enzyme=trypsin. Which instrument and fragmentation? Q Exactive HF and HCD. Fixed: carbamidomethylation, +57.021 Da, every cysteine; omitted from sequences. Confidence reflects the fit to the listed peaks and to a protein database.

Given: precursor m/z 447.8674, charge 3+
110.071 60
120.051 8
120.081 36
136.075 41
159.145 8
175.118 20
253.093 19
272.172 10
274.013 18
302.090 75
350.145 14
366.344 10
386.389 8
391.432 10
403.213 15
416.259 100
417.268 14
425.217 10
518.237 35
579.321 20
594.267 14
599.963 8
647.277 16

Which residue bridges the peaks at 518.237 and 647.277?
A residue mass of 129.043, that of glutamate (E), matches the observed gap of 129.040.

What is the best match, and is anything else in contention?
HDPPFTEDMPR
Match confidence: very high, 99%
Alternatives: none close

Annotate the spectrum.
110.071 -> imm H; 120.081 -> imm F; 175.118 -> y1; 253.093 -> b2; 272.172 -> y2; 350.145 -> b3; 403.213 -> y3; 518.237 -> y4; 594.267 -> b5; 647.277 -> y5

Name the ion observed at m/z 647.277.
You are looking at y5 at m/z 647.277, which corresponds to the last 5 residues (EDMPR), charge 1+.

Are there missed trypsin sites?
Zero missed sites.